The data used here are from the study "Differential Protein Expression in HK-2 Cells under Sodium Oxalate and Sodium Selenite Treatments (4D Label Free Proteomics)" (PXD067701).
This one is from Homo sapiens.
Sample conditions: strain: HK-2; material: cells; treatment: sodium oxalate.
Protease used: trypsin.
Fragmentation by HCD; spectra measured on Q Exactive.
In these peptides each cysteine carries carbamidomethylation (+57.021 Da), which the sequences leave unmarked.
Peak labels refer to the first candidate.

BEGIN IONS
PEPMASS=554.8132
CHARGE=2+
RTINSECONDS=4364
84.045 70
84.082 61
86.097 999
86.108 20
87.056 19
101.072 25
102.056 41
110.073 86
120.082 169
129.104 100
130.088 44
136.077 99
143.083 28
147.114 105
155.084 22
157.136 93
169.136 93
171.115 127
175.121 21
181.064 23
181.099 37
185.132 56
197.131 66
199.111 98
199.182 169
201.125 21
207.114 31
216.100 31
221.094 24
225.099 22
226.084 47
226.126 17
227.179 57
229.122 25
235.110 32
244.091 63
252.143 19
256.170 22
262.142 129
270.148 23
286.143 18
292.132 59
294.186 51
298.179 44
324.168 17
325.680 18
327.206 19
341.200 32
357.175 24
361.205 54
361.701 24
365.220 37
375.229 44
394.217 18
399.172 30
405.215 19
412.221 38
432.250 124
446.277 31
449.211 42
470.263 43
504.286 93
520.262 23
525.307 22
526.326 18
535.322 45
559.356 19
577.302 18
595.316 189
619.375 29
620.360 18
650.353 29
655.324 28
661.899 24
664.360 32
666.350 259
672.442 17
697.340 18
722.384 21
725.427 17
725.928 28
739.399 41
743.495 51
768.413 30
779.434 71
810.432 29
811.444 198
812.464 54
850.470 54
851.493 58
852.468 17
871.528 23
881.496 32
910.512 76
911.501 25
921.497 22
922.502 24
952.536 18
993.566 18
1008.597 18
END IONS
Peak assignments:
y1	147.114
y2	294.186
y3	365.220
y5	535.322
y6	664.360
y7	811.444
y8	910.512
y9++	504.286
b2	199.111
b3	298.179
y1-H2O	129.104
y1-NH3	130.088
b2-H2O	181.099
a2	171.115
E-H2O immonium	84.045
K-NH3 immonium	84.082
L/I immonium	86.097
E immonium	102.056
F immonium	120.082
Best candidate: TPVFEGLAFK [99%]
Modified residues: none
Formula: C54H81N11O14
Precursor error: +13.9 ppm
Bonds covered: 8 of 9
Source protein: Nuclear pore complex protein Nup160 (NUP160, Q12769)
Protein positions: 1240-1249
Protein's organism: Homo sapiens
Observed mass: 1107.612 Da
Order taken from the database: G6-L7